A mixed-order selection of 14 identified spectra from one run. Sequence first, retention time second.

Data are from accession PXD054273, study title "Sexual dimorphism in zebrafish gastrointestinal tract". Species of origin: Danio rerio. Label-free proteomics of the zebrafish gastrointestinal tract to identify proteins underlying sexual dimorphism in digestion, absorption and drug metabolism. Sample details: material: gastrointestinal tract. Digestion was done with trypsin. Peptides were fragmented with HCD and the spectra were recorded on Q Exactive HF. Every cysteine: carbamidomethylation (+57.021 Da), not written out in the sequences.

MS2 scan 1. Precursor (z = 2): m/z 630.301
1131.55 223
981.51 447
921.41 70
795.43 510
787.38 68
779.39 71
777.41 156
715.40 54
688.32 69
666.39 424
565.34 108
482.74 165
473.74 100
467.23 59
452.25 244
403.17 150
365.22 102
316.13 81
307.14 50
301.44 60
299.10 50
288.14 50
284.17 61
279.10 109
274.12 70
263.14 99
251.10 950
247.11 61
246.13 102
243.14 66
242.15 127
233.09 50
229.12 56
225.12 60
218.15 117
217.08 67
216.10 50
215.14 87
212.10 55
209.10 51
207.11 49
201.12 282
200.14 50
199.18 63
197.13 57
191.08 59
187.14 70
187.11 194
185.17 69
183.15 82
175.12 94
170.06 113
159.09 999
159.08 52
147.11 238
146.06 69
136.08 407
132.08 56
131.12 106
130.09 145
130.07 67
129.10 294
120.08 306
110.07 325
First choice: DYWETISFAK
Reliability: secure, 99%
Lower-ranked matches: -
Fragment assignments: y1 (147.11), y2 (218.15), y3 (365.22), y4 (452.25), y5 (565.34), y6 (666.39), y7 (795.43), y8 (981.51), b2 (279.10), y1-H2O (129.10), y1-NH3 (130.09), y2-H2O (200.14), y2-NH3 (201.12), y7-H2O (777.41), y8-NH3²⁺ (482.74), a2 (251.10), TI-CO internal (187.14), TI-H2O internal (197.13), TI internal (215.14), WE-CO internal (288.14), WE internal (316.13), immonium F (120.08), immonium Y (136.08), immonium W (159.09)
tR = 70.4 min

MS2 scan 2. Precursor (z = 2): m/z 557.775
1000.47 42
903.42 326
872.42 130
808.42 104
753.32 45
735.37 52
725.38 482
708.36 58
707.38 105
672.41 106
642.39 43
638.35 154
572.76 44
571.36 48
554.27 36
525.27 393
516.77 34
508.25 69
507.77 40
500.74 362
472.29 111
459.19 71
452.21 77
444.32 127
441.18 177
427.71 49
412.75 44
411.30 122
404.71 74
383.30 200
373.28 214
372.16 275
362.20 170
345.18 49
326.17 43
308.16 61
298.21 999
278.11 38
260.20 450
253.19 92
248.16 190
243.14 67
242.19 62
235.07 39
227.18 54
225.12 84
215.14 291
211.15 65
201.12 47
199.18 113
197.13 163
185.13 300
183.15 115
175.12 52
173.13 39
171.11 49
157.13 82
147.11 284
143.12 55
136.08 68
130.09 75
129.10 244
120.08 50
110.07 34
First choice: ELM(+15.99)SLYNTK
Reliability: secure, 99%
Lower-ranked matches: -
Fragment assignments: y1 (147.11), y2 (248.16), y3 (362.20), y4 (525.27), y5 (638.35), y6 (725.38), y7 (872.42), b2 (243.14), y1-H2O (129.10), y1-NH3 (130.09), y3-NH3 (345.18), y4-NH3 (508.25), y6-H2O (707.38), y6-NH3 (708.36), y7-CH4SO (808.42), y7-H2O²⁺ (427.71), b2-H2O (225.12), b3-CH4SO (326.17), b3-H2O (372.16), b4-H2O (459.19), a2 (215.14), immonium Y (136.08)
tR = 24.5 min

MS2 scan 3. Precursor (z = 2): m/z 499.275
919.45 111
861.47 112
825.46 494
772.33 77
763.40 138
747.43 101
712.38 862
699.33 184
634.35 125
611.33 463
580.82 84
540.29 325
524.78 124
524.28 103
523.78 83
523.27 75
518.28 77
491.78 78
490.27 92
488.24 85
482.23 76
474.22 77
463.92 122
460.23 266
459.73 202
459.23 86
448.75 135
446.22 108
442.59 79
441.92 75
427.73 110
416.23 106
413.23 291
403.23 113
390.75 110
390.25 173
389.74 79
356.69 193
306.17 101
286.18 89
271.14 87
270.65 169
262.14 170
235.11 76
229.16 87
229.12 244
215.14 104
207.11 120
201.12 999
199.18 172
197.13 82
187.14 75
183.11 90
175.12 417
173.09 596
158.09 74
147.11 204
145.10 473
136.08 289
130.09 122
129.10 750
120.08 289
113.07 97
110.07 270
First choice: TALTAHLDR
Reliability: secure, 99%
Lower-ranked matches: -
Fragment assignments: y1 (175.12), y3 (403.23), y4 (540.29), y4²⁺ (270.65), y5 (611.33), y5²⁺ (306.17), y6 (712.38), y6²⁺ (356.69), y7 (825.46), y7²⁺ (413.23), y8²⁺ (448.75), b2 (173.09), b3 (286.18), y1-NH3 (158.09), a2 (145.10), p-H2O²⁺ (490.27), LT-CO internal (187.14), LT-H2O internal (197.13), LD-CO internal (201.12), LT internal (215.14), LD internal (229.12), immonium H (110.07)
tR = 14.1 min

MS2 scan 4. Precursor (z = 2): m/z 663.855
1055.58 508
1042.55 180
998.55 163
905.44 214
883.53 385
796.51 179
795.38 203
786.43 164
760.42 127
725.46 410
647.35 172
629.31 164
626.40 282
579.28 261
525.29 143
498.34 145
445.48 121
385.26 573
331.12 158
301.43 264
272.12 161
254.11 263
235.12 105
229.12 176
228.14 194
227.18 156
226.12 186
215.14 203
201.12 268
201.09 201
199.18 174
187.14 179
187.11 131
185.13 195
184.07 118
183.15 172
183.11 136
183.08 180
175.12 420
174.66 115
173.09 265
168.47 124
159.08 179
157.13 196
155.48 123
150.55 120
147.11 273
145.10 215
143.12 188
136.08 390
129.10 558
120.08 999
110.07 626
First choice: (+42.01)-ASAGDSAVQIPIR
Reliability: secure, 99%
Lower-ranked matches: -
Fragment assignments: y1 (175.12), y3 (385.26), y4 (498.34), y5 (626.40), y6 (725.46), y7 (796.51), y8 (883.53), y9 (998.55), y10 (1055.58), b2 (201.09), b3 (272.12), b2-H2O (183.08), b3-H2O (254.11), a2 (173.09), SAGD internal (331.12)
tR = 53.3 min

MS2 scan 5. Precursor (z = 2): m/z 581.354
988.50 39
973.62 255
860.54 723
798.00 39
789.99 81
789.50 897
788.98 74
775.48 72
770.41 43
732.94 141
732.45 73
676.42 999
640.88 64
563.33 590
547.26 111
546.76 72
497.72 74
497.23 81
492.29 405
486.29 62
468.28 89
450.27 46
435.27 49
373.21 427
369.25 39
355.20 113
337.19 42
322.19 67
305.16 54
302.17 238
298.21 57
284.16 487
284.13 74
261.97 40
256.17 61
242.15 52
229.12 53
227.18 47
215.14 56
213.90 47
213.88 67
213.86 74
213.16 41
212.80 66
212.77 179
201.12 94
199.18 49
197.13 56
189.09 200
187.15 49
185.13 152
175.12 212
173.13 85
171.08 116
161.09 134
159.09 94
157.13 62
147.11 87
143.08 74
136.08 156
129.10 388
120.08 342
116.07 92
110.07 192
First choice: STLAILAGLFR
Reliability: secure, 99%
Lower-ranked matches: -
Fragment assignments: y1 (175.12), y2 (322.19), y3 (435.27), y4 (492.29), y5 (563.33), y6 (676.42), y7 (789.50), y8 (860.54), y9 (973.62), b2 (189.09), b3 (302.17), b4 (373.21), b5 (486.29), y2-NH3 (305.16), b2-H2O (171.08), b3-H2O (284.16), b4-H2O (355.20), b5-H2O (468.28), a2 (161.09), LA-CO internal (157.13), LA internal (185.13), TL-CO internal (187.15), TL-H2O internal (197.13), IL-CO internal (199.18), TL internal (215.14), IL internal (227.18), LAG internal (242.15), LAI internal (298.21), AILA internal (369.25), immonium F (120.08)
tR = 75.8 min

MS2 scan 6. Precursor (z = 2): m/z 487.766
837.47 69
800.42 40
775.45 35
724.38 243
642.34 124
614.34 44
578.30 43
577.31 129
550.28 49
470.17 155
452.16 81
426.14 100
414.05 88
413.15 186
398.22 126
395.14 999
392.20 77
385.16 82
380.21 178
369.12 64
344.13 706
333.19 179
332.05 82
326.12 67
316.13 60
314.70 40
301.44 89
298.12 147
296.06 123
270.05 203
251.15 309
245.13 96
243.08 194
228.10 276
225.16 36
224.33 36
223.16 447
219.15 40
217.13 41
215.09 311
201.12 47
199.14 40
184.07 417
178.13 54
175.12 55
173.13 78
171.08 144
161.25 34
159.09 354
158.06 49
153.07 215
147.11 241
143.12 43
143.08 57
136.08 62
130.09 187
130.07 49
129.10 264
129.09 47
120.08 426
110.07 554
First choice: HIFPFWK
Reliability: secure, 98%
Lower-ranked matches: -
Fragment assignments: y1 (147.11), y2 (333.19), y4 (577.31), y5 (724.38), y6 (837.47), b2 (251.15), b3 (398.22), b5 (642.34), y1-H2O (129.10), y1-NH3 (130.09), b3-H2O (380.21), a2 (223.16), FPF internal (392.20), immonium H (110.07), immonium F (120.08), immonium W (159.09)
tR = 69.1 min

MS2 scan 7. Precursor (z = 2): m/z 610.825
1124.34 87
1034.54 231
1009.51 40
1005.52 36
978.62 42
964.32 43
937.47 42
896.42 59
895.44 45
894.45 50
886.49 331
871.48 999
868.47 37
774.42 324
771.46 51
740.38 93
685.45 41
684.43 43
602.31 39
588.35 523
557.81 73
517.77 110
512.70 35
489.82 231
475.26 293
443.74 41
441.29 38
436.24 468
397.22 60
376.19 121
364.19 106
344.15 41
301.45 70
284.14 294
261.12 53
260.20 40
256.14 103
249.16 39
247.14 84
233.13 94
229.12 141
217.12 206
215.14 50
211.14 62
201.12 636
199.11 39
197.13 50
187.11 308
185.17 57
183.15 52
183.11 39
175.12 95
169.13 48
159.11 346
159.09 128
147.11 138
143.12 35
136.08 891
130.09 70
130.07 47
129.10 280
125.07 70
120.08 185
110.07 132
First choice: SVYPWIVSNR
Reliability: secure, 99%
Lower-ranked matches: -
Fragment assignments: y1 (175.12), y3 (376.19), y4 (475.26), y5 (588.35), y6 (774.42), y7 (871.48), y7²⁺ (436.24), y8 (1034.54), y8²⁺ (517.77), b2 (187.11), a2 (159.11), p-NH3²⁺ (602.31), YP-CO internal (233.13), PW-CO internal (256.14), YP internal (261.12), PW internal (284.14), PWI internal (397.22), immonium Y (136.08), immonium W (159.09)
tR = 60.6 min

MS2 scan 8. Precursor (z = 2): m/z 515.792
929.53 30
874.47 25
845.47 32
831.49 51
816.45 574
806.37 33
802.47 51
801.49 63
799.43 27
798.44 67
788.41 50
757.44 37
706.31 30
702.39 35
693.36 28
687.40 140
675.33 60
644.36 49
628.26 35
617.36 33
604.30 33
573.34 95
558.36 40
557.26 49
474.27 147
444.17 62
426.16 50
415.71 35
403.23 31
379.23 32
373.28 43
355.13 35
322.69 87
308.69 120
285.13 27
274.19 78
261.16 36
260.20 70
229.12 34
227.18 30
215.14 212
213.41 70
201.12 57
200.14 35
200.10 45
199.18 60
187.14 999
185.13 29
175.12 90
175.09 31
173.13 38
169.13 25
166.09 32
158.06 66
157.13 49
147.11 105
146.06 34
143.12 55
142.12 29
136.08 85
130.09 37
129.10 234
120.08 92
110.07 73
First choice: TLEENALLK
Reliability: secure, 99%
Lower-ranked matches: -
Fragment assignments: y1 (147.11), y2 (260.20), y3 (373.28), y5 (558.36), y6 (687.40), y7 (816.45), y8 (929.53), b2 (215.14), y1-H2O (129.10), y1-NH3 (130.09), y7-H2O (798.44), a2 (187.14), AL-CO internal (157.13), AL internal (185.13), LL-CO internal (199.18), LL internal (227.18), EENA internal (444.17)
tR = 33.8 min

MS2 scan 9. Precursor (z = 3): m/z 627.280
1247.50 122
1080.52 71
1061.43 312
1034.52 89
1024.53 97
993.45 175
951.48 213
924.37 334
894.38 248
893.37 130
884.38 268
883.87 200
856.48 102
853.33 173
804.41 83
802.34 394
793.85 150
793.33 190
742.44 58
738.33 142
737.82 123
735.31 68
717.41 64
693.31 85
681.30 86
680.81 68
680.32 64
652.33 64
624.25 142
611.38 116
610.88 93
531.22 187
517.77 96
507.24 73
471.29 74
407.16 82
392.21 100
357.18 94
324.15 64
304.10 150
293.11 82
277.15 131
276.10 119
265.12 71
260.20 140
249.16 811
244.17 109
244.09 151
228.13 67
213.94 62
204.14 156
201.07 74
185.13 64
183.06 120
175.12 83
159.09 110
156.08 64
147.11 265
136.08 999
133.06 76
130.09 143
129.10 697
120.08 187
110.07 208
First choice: LYENLWHACGEDSTGK
Reliability: secure, 99%
Lower-ranked matches: -
Fragment assignments: y1 (147.11), y2 (204.14), y4 (392.21), y5 (507.24), y7 (693.31), y8 (853.33), y9 (924.37), y10 (1061.43), y10²⁺ (531.22), y11 (1247.50), y11²⁺ (624.25), y12²⁺ (680.81), y13²⁺ (737.82), y14²⁺ (802.34), y15²⁺ (883.87), b2 (277.15), y1-H2O (129.10), y1-NH3 (130.09), y14-H2O²⁺ (793.33), a2 (249.16), NL internal (228.13), EN internal (244.09), YE-CO internal (265.12), YE internal (293.11), WH internal (324.15), ENL internal (357.18), YEN internal (407.16), immonium H (110.07), immonium Y (136.08), immonium W (159.09), y12²⁺ 13C (681.30), y13²⁺ 13C (738.33), y15²⁺ 13C (884.38)
tR = 46.8 min

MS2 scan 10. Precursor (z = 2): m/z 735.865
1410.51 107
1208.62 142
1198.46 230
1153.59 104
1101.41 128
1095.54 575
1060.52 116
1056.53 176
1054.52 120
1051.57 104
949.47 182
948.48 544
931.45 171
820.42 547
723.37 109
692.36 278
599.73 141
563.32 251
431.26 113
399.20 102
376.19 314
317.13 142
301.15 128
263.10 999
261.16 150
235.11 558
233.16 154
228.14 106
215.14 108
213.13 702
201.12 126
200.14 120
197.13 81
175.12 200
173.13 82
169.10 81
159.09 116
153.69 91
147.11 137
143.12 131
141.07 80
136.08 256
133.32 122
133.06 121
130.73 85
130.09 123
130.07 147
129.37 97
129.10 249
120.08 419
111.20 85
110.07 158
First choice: DFLFQQESLTSR
Reliability: secure, 99%
Lower-ranked matches: -
Fragment assignments: y1 (175.12), y5 (563.32), y6 (692.36), y7 (820.42), y8 (948.48), y9 (1095.54), y10 (1208.62), b2 (263.10), b3 (376.19), y8-NH3 (931.45), a2 (235.11), SL-CO internal (173.13), LT-H2O internal (197.13), SL internal (201.12), LT internal (215.14), FL-CO internal (233.16), FL internal (261.16), immonium F (120.08)
tR = 67.4 min

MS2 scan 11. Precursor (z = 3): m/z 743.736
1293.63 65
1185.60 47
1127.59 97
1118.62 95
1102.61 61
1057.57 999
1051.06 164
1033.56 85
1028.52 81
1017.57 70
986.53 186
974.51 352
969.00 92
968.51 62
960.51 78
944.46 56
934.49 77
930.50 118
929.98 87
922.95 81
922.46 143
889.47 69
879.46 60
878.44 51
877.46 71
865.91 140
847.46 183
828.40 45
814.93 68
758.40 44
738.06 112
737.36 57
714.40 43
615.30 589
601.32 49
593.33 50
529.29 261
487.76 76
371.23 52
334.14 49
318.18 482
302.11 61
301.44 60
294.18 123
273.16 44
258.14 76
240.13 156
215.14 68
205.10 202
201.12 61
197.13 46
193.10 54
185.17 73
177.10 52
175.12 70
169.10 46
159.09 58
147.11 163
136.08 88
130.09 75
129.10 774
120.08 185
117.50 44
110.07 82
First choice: KELTELGEQVKPHFEGIFK
Reliability: secure, 99%
Lower-ranked matches: -
Fragment assignments: y1 (147.11), y2 (294.18), y5 (593.33), y7 (877.46), y8 (974.51), y8²⁺ (487.76), y9 (1102.61), y13²⁺ (758.40), y14²⁺ (814.93), y15²⁺ (879.46), y16²⁺ (929.98), y17²⁺ (986.53), y18²⁺ (1051.06), b2 (258.14), b3 (371.23), b5 (601.32), b6 (714.40), b9 (1028.52), b10 (1127.59), b17²⁺ (968.51), y1-H2O (129.10), y1-NH3 (130.09), b2-H2O (240.13), p-NH3³⁺ (738.06), GIF internal (318.18), FEG internal (334.14), immonium H (110.07), immonium F (120.08)
tR = 70.3 min

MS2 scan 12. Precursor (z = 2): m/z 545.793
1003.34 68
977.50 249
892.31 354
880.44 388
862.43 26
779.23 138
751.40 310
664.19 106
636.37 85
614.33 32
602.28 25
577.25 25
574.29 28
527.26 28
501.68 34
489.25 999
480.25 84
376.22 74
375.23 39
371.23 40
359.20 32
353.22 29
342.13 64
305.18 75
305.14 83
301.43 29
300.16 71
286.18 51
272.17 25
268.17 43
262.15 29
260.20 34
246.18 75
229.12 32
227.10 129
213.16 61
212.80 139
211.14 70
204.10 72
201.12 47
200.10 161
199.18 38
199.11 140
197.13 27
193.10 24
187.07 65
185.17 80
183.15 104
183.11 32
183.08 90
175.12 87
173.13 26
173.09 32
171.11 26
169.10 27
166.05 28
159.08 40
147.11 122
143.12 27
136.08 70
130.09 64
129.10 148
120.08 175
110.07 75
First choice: LPEDFLAGTK
Reliability: secure, 99%
Lower-ranked matches: -
Fragment assignments: y1 (147.11), y3 (305.18), y6 (636.37), y7 (751.40), y8 (880.44), y9 (977.50), y9²⁺ (489.25), b2 (211.14), b5 (602.28), y1-H2O (129.10), y1-NH3 (130.09), y8-H2O (862.43), y9-H2O²⁺ (480.25), a2 (183.15), a5 (574.29), GT internal (159.08), PE-CO internal (199.11), PE internal (227.10), PED internal (342.13), immonium F (120.08)
tR = 50.3 min

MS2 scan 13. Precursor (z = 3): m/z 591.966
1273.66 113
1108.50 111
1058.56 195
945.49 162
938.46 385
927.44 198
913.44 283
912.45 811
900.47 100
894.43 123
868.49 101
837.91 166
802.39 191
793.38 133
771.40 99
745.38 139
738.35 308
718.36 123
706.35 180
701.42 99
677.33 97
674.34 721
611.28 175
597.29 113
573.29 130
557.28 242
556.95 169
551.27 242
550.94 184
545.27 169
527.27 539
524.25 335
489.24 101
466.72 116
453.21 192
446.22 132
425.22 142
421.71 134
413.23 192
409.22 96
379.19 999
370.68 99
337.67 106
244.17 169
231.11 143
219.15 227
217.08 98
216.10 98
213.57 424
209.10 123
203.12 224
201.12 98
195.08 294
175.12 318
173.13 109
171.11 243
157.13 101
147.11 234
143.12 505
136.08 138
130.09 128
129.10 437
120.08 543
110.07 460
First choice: VANSESQIEDIKDTPK
Reliability: secure, 99%
Lower-ranked matches: -
Fragment assignments: y1 (147.11), y2 (244.17), y6 (701.42), y8 (945.49), y9 (1058.56), y11 (1273.66), y13²⁺ (745.38), y14²⁺ (802.39), y15²⁺ (837.91), b2 (171.11), y1-H2O (129.10), y1-NH3 (130.09), y14-H2O²⁺ (793.38), b13-H2O²⁺ (706.35), a2 (143.12)
tR = 25.1 min

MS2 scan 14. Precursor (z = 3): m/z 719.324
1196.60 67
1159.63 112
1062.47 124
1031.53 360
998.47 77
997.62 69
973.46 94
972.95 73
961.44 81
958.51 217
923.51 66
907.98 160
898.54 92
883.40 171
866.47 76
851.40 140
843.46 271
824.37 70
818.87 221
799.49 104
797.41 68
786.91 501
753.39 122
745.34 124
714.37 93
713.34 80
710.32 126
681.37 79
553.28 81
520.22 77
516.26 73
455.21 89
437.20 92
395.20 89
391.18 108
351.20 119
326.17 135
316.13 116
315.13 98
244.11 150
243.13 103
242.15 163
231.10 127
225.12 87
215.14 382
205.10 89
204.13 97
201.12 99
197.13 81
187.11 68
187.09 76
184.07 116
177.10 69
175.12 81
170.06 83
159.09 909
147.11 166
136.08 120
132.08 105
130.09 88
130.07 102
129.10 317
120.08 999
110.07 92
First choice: FGWEFAEQVTHNWETM(+15.99)K
Reliability: secure, 99%
Lower-ranked matches: -
Fragment assignments: y1 (147.11), y3 (395.20), y5 (710.32), y6 (824.37), y8 (1062.47), y12²⁺ (745.34), y13²⁺ (818.87), y14²⁺ (883.40), b2 (205.10), b3 (391.18), b4 (520.22), y1-H2O (129.10), y1-NH3 (130.09), y8-CH4SO (998.47), y12-CH4SO²⁺ (713.34), y14-CH4SO²⁺ (851.40), b2-H2O (187.09), a2 (177.10), immonium H (110.07), immonium F (120.08), immonium W (159.09)
tR = 75.1 min